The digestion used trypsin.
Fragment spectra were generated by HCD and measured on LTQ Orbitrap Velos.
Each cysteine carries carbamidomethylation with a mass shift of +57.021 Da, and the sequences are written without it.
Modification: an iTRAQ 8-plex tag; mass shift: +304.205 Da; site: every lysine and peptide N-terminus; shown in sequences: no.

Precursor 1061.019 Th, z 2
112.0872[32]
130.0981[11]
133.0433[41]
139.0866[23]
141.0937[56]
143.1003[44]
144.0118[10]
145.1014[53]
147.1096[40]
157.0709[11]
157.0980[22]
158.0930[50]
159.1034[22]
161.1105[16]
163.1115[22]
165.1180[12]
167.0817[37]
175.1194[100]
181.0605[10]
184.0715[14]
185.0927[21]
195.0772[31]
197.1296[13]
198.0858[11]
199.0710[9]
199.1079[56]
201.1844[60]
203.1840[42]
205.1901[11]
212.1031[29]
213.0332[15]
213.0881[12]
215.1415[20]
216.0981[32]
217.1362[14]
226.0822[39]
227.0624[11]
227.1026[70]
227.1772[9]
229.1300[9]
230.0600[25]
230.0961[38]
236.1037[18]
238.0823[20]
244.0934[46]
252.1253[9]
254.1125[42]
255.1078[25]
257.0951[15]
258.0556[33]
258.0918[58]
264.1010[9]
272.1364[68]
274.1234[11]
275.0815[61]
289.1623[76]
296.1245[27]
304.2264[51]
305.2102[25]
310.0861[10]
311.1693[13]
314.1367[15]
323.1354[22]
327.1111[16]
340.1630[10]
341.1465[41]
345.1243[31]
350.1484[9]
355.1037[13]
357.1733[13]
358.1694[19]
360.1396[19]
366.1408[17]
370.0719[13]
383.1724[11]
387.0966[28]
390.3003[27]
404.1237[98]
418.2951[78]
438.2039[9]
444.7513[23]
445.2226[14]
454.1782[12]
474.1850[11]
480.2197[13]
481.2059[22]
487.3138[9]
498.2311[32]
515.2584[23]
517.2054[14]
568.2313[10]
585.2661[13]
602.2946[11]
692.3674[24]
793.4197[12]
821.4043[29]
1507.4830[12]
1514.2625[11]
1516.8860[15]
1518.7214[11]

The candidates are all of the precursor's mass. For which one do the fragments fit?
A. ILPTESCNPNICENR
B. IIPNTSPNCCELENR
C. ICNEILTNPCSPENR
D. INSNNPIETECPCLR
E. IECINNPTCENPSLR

Option C. Matched b and y ions by option: 3 for A, 3 for B, 7 for C, 2 for D and 3 for E.

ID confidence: very high
Marked peaks: 175.1194: y1, 404.1237: internal-CNE, 418.2951: b1, 289.1623: y2, 272.1364: y2-NH3, 158.0930: y1-NH3, 133.0433: Imm-C(cam), 341.1465: internal-PEN, 498.2311: y4-NH3, 112.0872: Imm-R-NH3, 345.1243: internal-PCS, 821.4043: b4, 390.3003: a1, 296.1245: internal-SPE-H2O, 305.2102: whole tag, 692.3674: b3, 515.2584: y4, 323.1354: internal-PEN-H2O, 327.1111: internal-PCS-H2O, 314.1367: internal-SPE, 517.2054: internal-CNEI, 357.1733: internal-NEI, 585.2661: y5-NH3, 793.4197: a4, 602.2946: y5